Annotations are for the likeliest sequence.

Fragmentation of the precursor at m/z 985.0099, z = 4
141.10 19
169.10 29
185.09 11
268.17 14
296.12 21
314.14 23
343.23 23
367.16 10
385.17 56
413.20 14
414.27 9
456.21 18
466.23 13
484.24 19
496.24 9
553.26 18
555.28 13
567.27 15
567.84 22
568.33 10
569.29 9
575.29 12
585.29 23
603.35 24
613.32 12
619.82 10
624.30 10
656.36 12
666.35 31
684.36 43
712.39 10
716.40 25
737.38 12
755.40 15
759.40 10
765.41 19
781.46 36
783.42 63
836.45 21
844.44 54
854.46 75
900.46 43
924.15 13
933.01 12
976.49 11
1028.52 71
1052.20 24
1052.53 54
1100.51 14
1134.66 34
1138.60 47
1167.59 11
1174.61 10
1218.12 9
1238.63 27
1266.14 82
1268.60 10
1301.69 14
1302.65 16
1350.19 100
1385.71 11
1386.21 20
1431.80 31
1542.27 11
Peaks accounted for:
m/z 343.23: y3
m/z 414.27: y4
m/z 781.46: y8
m/z 1134.66: y11
m/z 567.84: y11(2+)
m/z 603.35: y12(2+)
m/z 1431.80: y14
m/z 716.40: y14(2+)
m/z 1138.60: y21(2+)
m/z 759.40: y21(3+)
m/z 1266.14: y24(2+)
m/z 844.44: y24(3+)
m/z 1301.69: y25(2+)
m/z 1350.19: y26(2+)
m/z 900.46: y26(3+)
m/z 1385.71: y27(2+)
m/z 924.15: y27(3+)
m/z 1542.27: y30(2+)
m/z 1028.52: y30(3+)
m/z 1052.20: y31(3+)
m/z 169.10: b2
m/z 268.17: b3
m/z 484.24: b5
m/z 585.29: b6
m/z 684.36: b7
m/z 783.42: b8
m/z 854.46: b9
m/z 1167.59: b12
m/z 1238.63: b13
m/z 466.23: b5-18
m/z 567.27: b6-18
m/z 666.35: b7-18
m/z 765.41: b8-18
m/z 836.45: b9-18
m/z 141.10: a2
m/z 656.36: a7
m/z 185.09: internal-PS
m/z 296.12: internal-PSE-18
m/z 314.14: internal-PSE
m/z 385.17: internal-APSE
m/z 413.20: internal-PVSE
m/z 553.26: internal-PSEAPA
m/z 613.32: internal-PVSETV
m/z 1052.53: y31(3+) iso1
m/z 1386.21: y27(2+) iso1
Proposed peptide: APVSETVVAPSEAPAPSAPVEKEMMPEAPQKPQAAAPVK, strong
Modified residues: none
Calculated monoisotopic mass: 3936.0013 Da
Mass error: +2.3 ppm
Share of listed intensity explained: 86%
Bonds covered: 18 of 38
Protein match: Uncharacterized protein (Amuc_1129, B2UR70)
Residues the ladder does not order: A1-P2, S4-E5, P10-E12, P16-A18, P19-M25, P26-E27, P29-K31, P32-A35, P37-K39

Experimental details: The biological material was derived from Akkermansia muciniphila ATCC BAA-835. Sample conditions: strain: MucT (ATCC BAA-835); material: cells; medium: basal medium; treatment: vehicle control; time: 12 h. The enzyme used for digestion was trypsin. Setup: Orbitrap Exploris 480, HCD.